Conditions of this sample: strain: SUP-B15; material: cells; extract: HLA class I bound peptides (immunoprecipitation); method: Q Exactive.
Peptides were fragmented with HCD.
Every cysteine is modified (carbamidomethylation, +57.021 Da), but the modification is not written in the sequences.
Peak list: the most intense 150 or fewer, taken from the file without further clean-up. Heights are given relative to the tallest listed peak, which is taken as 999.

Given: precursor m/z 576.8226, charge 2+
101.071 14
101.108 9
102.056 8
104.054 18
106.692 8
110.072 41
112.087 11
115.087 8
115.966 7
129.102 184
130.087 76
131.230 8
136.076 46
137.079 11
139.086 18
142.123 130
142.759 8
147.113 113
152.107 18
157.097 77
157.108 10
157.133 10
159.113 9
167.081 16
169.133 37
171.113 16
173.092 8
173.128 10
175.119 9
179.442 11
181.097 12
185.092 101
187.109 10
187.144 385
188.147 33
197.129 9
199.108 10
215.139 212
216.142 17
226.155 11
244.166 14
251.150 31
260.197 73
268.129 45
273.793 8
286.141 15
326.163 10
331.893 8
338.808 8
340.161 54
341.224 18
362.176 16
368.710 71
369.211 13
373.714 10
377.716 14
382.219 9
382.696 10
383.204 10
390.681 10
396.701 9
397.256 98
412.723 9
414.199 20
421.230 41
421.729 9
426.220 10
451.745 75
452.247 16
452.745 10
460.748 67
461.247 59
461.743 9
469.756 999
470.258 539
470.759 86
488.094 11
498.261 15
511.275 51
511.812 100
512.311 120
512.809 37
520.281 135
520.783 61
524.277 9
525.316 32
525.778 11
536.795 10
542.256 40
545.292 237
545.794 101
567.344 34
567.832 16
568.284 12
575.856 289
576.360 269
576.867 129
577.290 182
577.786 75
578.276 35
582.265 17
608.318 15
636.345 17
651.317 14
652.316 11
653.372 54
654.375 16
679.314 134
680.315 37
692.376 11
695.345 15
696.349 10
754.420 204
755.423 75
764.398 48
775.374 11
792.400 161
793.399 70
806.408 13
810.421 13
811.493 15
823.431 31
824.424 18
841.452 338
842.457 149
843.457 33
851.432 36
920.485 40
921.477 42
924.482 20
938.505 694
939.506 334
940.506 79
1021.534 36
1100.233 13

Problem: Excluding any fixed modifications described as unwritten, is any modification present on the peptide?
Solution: No, none to report.

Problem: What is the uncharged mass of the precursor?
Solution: The value is 1151.631 Da, the product of (m/z − 1.00728) and 2.

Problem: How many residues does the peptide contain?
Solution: It contains 10 residues.

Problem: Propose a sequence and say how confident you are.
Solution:
* ITPSTQQHLK (99%)

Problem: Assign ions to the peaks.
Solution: 101.071 (imm. Q), 101.108 (imm. K), 110.072 (imm. H), 129.102 (y1-H2O), 130.087 (y1-NH3), 147.113 (y1), 157.097 (int(PS-CO)), 167.081 (int(PS-H2O)), 171.113 (int(TP-CO)), 181.097 (int(TP-H2O)), 185.092 (int(PS)), 187.144 (a2), 188.147 (a2 isotope), 197.129 (b2-H2O), 199.108 (int(TP)), 215.139 (b2), 216.142 (b2 isotope), 251.150 (int(HL)), 260.197 (y2), 268.129 (int(TPS-H2O)), 286.141 (int(TPS)), 368.710 (y6-H2O++), 369.211 (y6-H2O++ isotope), 377.716 (y6++), 397.256 (y3), 414.199 (int(PSTQ)), 421.230 (y7++), 421.729 (y7++ isotope), 460.748 (y8-H2O++), 461.247 (y8-H2O++ isotope), 469.756 (y8++), 470.258 (y8++ isotope), 470.759 (y8++ 2nd isotope), 511.275 (y9-H2O++), 520.281 (y9++), 520.783 (y9++ isotope), 525.316 (y4), 542.256 (int(PSTQQ)), 636.345 (y5-NH3), 653.372 (y5), 654.375 (y5 isotope), 679.314 (int(PSTQQH)), 680.315 (int(PSTQQH) isotope), 754.420 (y6), 755.423 (y6 isotope), 824.424 (y7-NH3), 841.452 (y7), 842.457 (y7 isotope), 843.457 (y7 2nd isotope), 921.477 (y8-NH3), 938.505 (y8), 939.506 (y8 isotope), 940.506 (y8 2nd isotope), 1021.534 (y9-H2O)